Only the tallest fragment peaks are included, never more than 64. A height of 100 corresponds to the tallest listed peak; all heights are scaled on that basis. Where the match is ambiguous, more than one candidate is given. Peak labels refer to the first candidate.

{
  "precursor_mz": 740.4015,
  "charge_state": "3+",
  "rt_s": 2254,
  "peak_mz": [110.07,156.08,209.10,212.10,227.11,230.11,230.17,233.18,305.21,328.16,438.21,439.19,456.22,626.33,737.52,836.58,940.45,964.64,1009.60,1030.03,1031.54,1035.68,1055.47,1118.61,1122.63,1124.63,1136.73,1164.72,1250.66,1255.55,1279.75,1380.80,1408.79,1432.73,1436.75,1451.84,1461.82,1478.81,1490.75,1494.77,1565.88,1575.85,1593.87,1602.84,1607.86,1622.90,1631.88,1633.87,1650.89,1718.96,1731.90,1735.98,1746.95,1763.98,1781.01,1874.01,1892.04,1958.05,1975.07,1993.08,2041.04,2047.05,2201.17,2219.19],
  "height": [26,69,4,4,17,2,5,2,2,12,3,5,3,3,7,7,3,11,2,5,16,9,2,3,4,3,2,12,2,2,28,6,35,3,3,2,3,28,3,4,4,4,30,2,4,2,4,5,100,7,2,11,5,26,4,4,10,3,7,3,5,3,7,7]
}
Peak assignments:
y1 156.08
y2 227.11
y3 328.16
y4 456.22
y6 626.33
y9 940.45
y10 1055.47
y12 1255.55
b1 737.52
b2 836.58
b3 964.64
b4 1035.68
b5 1164.72
b6 1279.75
b7 1408.79
b9 1593.87
b10 1650.89
b11 1763.98
b12 1892.04
b13 1993.08
y2-H2O 209.10
y4-H2O 438.21
y4-NH3 439.19
b8-H2O 1461.82
b9-H2O 1575.85
b10-NH3 1633.87
b11-NH3 1746.95
b13-H2O 1975.07
a5 1136.73
a7 1380.80
a9 1565.88
a10 1622.90
a11 1735.98
precursor 2219.19
int QT-H2O 212.10
int QT 230.11
imm(H) 110.07
whole tag 305.21
Proposed sequence: [TMTpro]-K[TMTpro]VQAEDEANGLQTAH
Confidence: 0.99
Other possibilities: nothing close
PTMs: a TMTpro tag on the N-terminus and a TMTpro tag on K1
Calculated monoisotopic mass: 2218.1839 Da
Backbone bonds with an ion: 13 of 14
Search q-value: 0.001
Precursor neutral mass: 2218.183 Da

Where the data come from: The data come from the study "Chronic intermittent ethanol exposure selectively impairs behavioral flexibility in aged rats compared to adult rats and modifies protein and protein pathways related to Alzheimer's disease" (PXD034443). The sample was sourced from Rattus norvegicus. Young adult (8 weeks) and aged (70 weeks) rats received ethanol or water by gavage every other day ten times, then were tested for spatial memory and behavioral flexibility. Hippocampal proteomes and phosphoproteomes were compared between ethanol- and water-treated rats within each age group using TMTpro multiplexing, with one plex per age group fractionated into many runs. Conditions of this sample: material: hippocampus; time: young adult (8 weeks old at start); tmt mix: ethanol gavage and water gavage rats; fraction: 21. Protease for the digest: trypsin. The mass spectrometer used for acquisition was Q Exactive HF.